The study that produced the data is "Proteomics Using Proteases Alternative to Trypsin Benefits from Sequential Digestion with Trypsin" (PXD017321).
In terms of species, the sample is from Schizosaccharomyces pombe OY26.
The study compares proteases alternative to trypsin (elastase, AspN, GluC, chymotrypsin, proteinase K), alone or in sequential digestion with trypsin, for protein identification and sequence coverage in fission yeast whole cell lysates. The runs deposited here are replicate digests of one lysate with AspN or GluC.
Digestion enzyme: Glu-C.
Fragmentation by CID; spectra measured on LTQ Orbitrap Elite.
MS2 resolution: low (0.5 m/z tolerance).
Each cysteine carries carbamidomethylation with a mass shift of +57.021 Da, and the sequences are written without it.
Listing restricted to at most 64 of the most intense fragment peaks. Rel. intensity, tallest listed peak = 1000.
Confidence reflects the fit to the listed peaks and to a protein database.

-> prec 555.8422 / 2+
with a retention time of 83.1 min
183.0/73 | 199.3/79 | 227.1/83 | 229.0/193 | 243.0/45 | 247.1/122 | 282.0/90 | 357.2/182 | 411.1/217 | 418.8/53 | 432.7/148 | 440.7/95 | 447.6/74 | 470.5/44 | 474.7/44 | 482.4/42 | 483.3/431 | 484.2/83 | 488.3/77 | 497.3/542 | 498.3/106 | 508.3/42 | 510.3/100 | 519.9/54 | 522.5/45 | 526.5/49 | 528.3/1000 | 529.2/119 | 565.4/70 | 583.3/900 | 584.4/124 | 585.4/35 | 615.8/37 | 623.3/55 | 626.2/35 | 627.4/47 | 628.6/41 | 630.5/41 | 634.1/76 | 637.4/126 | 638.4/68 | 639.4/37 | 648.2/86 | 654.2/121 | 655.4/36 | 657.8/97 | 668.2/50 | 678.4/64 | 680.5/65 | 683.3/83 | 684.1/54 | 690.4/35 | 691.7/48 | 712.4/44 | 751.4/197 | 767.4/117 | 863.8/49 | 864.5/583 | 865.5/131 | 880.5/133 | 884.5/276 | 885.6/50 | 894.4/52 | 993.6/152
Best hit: IIKEVPALEV
ID confidence: 99%
Mods: none
Formula: C52H91N11O15
Error: +0.2 ppm
Matched intensity: 59%
Bond coverage: 7 of 9
Taxon: Schizosaccharomyces pombe
Interpreted peaks:
183.0/73 = n/a | 199.3/79 = a2 | 227.1/83 = b2 | 229.0/193 = y2-H2O | 243.0/45 = n/a | 247.1/122 = y2 | 282.0/90 = n/a | 357.2/182 = n/a | 411.1/217 = n/a | 418.8/53 = n/a | 432.7/148 = b8²⁺ | 440.7/95 = n/a | 447.6/74 = n/a | 470.5/44 = n/a | 474.7/44 = n/a | 482.4/42 = n/a | 483.3/431 = n/a | 484.2/83 = n/a | 488.3/77 = n/a | 497.3/542 = b9²⁺ | 498.3/106 = n/a | 508.3/42 = n/a | 510.3/100 = y5-H2O | 519.9/54 = n/a | 522.5/45 = n/a | 526.5/49 = n/a | 528.3/1000 = y5 | 529.2/119 = y5 M+1 | 565.4/70 = b5-H2O | 583.3/900 = b5 | 584.4/124 = b5 M+1 | 585.4/35 = n/a | 615.8/37 = n/a | 623.3/55 = n/a | 626.2/35 = n/a | 627.4/47 = y6 | 628.6/41 = n/a | 630.5/41 = n/a | 634.1/76 = n/a | 637.4/126 = n/a | 638.4/68 = n/a | 639.4/37 = n/a | 648.2/86 = n/a | 654.2/121 = n/a | 655.4/36 = n/a | 657.8/97 = n/a | 668.2/50 = n/a | 678.4/64 = n/a | 680.5/65 = b6 | 683.3/83 = n/a | 684.1/54 = n/a | 690.4/35 = n/a | 691.7/48 = n/a | 712.4/44 = n/a | 751.4/197 = b7 | 767.4/117 = n/a | 863.8/49 = n/a | 864.5/583 = b8 | 865.5/131 = b8 M+1 | 880.5/133 = n/a | 884.5/276 = y8 | 885.6/50 = y8 M+1 | 894.4/52 = n/a | 993.6/152 = b9